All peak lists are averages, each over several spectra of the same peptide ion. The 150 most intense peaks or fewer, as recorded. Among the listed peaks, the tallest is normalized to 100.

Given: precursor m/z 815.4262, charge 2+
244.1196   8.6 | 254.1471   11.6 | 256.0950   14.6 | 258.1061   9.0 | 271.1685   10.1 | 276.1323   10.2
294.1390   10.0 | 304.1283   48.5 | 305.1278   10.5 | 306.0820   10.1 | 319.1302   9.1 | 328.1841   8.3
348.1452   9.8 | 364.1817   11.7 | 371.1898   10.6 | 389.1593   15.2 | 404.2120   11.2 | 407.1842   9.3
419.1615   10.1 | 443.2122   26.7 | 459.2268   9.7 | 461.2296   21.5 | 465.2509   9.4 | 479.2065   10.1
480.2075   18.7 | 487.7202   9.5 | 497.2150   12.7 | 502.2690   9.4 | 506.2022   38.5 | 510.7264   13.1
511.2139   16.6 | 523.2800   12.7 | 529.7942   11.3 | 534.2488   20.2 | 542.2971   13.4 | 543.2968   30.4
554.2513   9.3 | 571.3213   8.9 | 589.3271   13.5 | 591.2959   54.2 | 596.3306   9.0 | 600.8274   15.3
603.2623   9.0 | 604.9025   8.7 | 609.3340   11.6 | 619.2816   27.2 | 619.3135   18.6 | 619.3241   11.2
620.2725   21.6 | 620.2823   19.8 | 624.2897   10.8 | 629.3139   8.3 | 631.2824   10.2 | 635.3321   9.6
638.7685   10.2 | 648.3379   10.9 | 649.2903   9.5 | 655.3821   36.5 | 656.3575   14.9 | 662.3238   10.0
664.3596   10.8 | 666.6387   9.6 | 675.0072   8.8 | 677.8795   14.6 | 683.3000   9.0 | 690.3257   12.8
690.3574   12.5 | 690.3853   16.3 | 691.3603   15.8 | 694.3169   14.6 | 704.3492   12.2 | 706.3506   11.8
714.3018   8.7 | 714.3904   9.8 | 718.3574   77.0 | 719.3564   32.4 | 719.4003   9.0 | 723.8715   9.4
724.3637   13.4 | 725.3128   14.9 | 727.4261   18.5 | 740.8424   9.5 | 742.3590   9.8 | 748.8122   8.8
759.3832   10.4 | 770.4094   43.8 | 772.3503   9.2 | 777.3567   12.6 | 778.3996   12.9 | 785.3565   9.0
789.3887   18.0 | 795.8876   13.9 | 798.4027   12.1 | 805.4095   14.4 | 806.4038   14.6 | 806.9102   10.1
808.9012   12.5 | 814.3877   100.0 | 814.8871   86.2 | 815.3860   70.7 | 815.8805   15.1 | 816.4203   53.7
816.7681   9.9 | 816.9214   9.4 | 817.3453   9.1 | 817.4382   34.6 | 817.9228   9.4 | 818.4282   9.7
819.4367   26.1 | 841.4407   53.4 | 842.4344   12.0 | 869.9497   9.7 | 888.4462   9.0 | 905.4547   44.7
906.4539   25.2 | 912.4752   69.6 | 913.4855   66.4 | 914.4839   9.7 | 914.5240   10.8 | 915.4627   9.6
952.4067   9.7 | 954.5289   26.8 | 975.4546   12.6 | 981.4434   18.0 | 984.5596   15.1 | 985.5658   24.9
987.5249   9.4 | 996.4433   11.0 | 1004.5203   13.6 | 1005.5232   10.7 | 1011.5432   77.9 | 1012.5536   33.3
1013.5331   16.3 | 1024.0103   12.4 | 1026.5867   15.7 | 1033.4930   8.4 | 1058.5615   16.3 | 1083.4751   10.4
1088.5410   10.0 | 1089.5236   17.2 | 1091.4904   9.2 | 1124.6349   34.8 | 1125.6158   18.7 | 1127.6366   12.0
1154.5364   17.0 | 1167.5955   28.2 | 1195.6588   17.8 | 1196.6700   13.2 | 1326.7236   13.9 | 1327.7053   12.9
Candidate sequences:
  M[Oxidation]GVMALVAADLPGVNR	0.95
Calculated monoisotopic mass: 1628.8378 Da | Share of listed intensity explained: 35% | Stretches of unproven order: M1-V3, P12-R16
What each peak is: 1011.5432 [y(10)] | 718.3574 [b(7)] | 912.4752 [y(9)] | 913.4855 [y(9) iso1] | 591.2959 [a(6)] | 841.4407 [y(8)] | 304.1283 [b(3)] | 770.4094 [y(7)] | 506.2022 [b(5)] | 655.3821 [y(6)] | 1124.6349 [y(11)] | 1012.5536 [y(10) iso1] | 719.3564 [b(7) iso1] | 1167.5955 [b(12)-18] | 619.2816 [b(6)] | 789.3887 [b(8)] | 1195.6588 [y(12)] | 806.4038 [precursor-18^2] | 1326.7236 [y(13)] | 589.3271 [y(12)-18^2] | 542.2971 [y(5)] | 1196.6700 [y(12) iso1] | 1327.7053 [y(13) iso1] | 975.4546 [b(10)] | 690.3574 [a(7)] | 842.4344 [y(8) iso1] | 254.1471 [int. PGV] | 371.1898 [y(3)-17] | 305.1278 [b(3) iso1] | 276.1323 [a(3)] | 806.9102 [precursor-18^2 iso1] | 1088.5410 [b(11)] | 914.4839 [y(9) iso2] | 258.1061 [int. AAD]

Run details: Organism of origin: Zea mays. The method of fragmentation was CID.